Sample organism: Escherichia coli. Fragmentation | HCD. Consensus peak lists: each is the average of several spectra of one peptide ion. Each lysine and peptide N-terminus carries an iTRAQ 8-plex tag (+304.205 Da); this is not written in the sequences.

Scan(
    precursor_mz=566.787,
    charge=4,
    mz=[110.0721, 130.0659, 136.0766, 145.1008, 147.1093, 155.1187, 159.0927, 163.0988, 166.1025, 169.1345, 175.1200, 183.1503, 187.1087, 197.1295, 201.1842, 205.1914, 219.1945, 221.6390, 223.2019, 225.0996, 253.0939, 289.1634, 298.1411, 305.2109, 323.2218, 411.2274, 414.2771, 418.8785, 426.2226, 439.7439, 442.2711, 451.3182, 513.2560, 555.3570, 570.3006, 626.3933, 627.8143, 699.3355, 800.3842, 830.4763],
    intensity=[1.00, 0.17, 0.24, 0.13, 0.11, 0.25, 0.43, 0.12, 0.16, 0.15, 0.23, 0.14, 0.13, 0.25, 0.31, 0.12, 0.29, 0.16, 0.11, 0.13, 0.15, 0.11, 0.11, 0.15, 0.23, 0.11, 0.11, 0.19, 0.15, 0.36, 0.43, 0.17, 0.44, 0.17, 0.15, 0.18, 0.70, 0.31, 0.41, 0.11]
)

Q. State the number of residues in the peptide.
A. Number of residues: 16.

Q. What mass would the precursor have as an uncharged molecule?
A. Evaluating 4 × (m/z − 1.00728) gives 2263.119 Da.

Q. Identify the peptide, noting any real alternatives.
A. HIAHDFNDPLTWSHNR
Match confidence: 99%
Runners-up: none in contention

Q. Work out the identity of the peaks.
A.
y1: 175.12
y2: 289.16
y3: 426.22
y4: 513.26
y5: 699.34
y6: 800.38
b1: 442.27
b1²⁺: 221.64
b2: 555.36
b3: 626.39
b5²⁺: 439.74
b7²⁺: 570.30
b8²⁺: 627.81
b8³⁺: 418.88
a1: 414.28
SH internal: 225.10
HD internal: 253.09
immonium H: 110.07
immonium W: 159.09
intact tag: 305.21